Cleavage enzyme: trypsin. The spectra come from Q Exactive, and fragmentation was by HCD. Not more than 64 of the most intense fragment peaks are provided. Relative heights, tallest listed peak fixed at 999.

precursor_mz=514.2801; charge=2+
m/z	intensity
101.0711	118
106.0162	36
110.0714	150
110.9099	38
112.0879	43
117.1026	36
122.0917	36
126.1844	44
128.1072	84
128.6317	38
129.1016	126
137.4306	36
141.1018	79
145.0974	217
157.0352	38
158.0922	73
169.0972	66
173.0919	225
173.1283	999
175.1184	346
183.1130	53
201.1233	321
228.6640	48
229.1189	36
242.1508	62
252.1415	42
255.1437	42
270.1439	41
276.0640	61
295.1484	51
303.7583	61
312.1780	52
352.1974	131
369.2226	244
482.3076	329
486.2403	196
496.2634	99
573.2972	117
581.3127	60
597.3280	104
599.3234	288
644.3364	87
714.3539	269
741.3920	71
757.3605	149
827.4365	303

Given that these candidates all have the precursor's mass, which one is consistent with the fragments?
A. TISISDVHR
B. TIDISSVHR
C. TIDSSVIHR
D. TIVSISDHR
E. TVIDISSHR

Answer E: TVIDISSHR. Match counts for b and y ions: 2 for A, 2 for B, 2 for C, 3 for D and 7 for E.

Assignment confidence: secure, 99%
Fragment ions: {"110.07": "immonium H", "112.09": "immonium R-NH3", "158.09": "y1-NH3", "173.13": "a2", "175.12": "y1", "183.11": "b2-H2O", "201.12": "b2", "229.12": "internal-ID", "295.15": "y2-NH3", "312.18": "y2", "486.24": "y4", "581.31": "y5-H2O", "599.32": "y5", "714.35": "y6", "827.44": "y7"}